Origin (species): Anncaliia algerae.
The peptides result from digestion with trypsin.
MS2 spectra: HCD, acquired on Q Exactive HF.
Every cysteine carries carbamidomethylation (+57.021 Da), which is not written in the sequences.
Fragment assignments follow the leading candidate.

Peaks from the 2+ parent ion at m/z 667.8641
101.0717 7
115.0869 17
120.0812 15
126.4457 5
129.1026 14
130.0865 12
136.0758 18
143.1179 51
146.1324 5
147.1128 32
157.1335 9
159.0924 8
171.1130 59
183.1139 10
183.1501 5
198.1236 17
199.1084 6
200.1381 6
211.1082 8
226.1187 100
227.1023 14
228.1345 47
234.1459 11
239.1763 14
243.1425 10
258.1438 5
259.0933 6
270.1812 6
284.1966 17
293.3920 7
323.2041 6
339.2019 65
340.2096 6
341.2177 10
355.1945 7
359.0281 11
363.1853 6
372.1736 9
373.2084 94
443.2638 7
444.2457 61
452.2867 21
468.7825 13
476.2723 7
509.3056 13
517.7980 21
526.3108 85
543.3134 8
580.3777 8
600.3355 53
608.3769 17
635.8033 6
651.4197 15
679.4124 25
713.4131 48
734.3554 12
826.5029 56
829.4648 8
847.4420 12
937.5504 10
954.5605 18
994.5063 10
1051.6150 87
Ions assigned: 147.1128 y1; 234.1459 y2; 363.1853 y3; 476.2723 y4; 734.3554 y6; 847.4420 y7; 994.5063 y8; 228.1345 b2; 341.2177 b3; 129.1026 y1-H2O; 130.0865 y1-NH3; 211.1082 b2-NH3; 323.2041 b3-H2O; 200.1381 a2; 120.0812 imm(F)
Ranked matches:
* INLFIEELESK (prob. 90%)
Chemical formula: C61H99N13O20
Precursor error: +0.5 ppm
Protein: cysteine--tRNA ligase (H312_00755, A0A059F4F3)
Position in protein: 137-147
Precursor neutral mass: 1333.714 Da
Order taken from the database: I1-N2
Probable co-eluting peptide: GLIPQLIGVAPEK, charge 2, m/z 667.91; its peaks: 171.1130 b2; 284.1966 b3; 373.2084 y3; 444.2457 y4; 509.3056 b5; 543.3134 y5; 600.3355 y6; 826.5029 y8; 954.5605 y9; 1051.6150 y10